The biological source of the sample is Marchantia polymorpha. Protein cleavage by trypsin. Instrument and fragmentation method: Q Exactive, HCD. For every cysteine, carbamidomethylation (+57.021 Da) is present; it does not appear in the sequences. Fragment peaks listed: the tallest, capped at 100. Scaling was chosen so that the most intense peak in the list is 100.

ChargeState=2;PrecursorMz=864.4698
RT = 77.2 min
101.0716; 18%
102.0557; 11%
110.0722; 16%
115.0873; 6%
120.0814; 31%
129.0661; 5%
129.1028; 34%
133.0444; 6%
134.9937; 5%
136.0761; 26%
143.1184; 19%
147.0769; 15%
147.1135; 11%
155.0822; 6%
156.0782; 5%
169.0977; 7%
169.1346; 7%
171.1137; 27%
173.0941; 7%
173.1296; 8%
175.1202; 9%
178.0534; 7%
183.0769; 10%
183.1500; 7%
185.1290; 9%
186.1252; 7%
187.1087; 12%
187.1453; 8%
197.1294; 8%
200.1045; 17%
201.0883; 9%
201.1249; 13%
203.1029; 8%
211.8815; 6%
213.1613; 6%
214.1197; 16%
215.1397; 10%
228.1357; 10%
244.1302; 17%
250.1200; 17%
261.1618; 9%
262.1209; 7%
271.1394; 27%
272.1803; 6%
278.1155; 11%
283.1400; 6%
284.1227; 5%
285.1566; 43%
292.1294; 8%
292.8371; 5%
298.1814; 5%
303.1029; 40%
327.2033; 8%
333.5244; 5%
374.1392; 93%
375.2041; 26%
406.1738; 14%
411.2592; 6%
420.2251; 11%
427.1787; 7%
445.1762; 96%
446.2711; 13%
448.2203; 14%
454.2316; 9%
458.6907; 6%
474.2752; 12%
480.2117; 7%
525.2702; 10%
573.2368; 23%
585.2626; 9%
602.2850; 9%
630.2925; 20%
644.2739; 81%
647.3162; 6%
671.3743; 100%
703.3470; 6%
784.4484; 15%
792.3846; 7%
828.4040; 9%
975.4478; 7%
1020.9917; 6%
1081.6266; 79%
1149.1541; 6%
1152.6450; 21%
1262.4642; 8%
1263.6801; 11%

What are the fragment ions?
imm. Q 101.0716; y(1)-H2O+ 129.1028; imm. Y 136.0761; a(2)+ 143.1184; y(1)+ 147.1135; b(2)+ 171.1137; y(2)-NH3+ 201.1249; b(3)+ 285.1566; internal NYQ 406.1738; internal PTVI 411.2592; a(4)+ 420.2251; b(4)+ 448.2203; internal PGADL 454.2316; internal PGADLA 525.2702; b(6)-NH3+ 630.2925; b(6)+ 647.3162; y(7)+ 671.3743; y(11)+ 1081.6266

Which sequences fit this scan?
GINYQAPTVIPGADLAK, very high